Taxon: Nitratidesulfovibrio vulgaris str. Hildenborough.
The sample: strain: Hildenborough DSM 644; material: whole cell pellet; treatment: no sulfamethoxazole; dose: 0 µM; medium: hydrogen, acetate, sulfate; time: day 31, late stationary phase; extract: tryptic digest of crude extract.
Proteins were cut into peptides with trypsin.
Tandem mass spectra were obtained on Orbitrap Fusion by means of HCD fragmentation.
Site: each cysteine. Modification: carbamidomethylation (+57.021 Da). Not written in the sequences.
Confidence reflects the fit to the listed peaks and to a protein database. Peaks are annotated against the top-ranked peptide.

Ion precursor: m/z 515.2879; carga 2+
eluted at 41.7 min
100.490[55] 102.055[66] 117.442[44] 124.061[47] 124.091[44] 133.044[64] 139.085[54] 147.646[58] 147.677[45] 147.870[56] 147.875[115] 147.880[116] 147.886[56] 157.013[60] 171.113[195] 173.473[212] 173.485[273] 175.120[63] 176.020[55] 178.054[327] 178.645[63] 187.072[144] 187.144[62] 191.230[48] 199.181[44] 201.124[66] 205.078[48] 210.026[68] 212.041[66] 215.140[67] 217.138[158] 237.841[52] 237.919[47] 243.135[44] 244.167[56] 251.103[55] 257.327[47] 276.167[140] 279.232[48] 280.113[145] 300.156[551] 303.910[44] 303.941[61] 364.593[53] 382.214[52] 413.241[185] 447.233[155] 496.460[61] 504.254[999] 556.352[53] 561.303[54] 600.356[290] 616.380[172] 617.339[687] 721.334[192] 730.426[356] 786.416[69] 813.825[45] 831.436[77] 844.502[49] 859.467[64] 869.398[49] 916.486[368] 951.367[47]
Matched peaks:
175.120: y1 +R
447.233: y4 +GSQ
504.254: y5 +G
617.339: y6 +I
730.426: y7 +L
859.467: y8 +E
916.486: y9 +G
171.113: b2 +IG
300.156: b3 +E
413.241: b4 +L
187.072: internal GE
215.140: internal EL-CO
243.135: internal EL
102.055: immonium E
Top candidate: IGELIGGSQR, probability 0.99
Modified residues: none | Elemental formula: C43H76N14O15 | Calculated mass: 1028.5615 Da | Error: -0.2 ppm | Share of listed intensity explained: 48% | Backbone bonds with an ion: 7 of 9 | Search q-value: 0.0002 | Precursor neutral mass: 1028.561 Da